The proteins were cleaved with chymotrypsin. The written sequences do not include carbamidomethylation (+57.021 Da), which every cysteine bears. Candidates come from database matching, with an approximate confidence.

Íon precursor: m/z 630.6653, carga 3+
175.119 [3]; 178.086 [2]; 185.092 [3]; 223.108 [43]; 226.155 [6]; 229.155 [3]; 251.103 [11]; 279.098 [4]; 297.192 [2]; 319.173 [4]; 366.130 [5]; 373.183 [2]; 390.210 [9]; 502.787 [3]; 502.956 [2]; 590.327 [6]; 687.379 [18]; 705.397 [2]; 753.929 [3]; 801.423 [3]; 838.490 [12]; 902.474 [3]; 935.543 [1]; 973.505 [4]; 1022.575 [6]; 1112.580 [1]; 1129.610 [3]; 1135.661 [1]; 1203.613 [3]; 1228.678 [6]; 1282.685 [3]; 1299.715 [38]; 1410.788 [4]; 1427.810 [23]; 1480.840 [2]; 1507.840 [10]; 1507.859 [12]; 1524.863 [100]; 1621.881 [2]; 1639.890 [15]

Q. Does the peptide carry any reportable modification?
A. No modification to report.

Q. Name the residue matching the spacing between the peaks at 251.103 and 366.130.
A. Gap of 115.027 observed, consistent with residue mass 115.027 for aspartate (D).

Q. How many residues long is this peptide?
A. It contains 18 residues.

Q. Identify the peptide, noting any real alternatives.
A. SYDPKAVRATNPSIAGSR
Confidence: near certain

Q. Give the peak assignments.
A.
m/z 175.12: y1
m/z 185.09: int PS
m/z 223.11: a2
m/z 226.16: int PK
m/z 251.10: b2
m/z 279.10: int YD
m/z 297.19: int PKA
m/z 319.17: y3
m/z 366.13: b3
m/z 373.18: y4-NH3
m/z 390.21: y4
m/z 590.33: y6
m/z 687.38: y7
m/z 705.40: y14-H2O++
m/z 753.93: y15-H2O++
m/z 801.42: y8
m/z 902.47: y9
m/z 973.51: y10
m/z 1112.58: y11-NH3
m/z 1129.61: y11
m/z 1203.61: b11
m/z 1228.68: y12
m/z 1282.69: y13-NH3
m/z 1299.72: y13
m/z 1410.79: y14-NH3
m/z 1427.81: y14
m/z 1507.84: y15-NH3
m/z 1524.86: y15
m/z 1621.88: y16-H2O
m/z 1639.89: y16

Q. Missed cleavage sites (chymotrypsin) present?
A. 1 skipped, after Y2.

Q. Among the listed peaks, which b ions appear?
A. b2, b3 and b11.

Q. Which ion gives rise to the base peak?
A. The peak at m/z 1524.863 is the ion y15, which here means the last 15 residues (PKAVRATNPSIAGSR), charge 1+.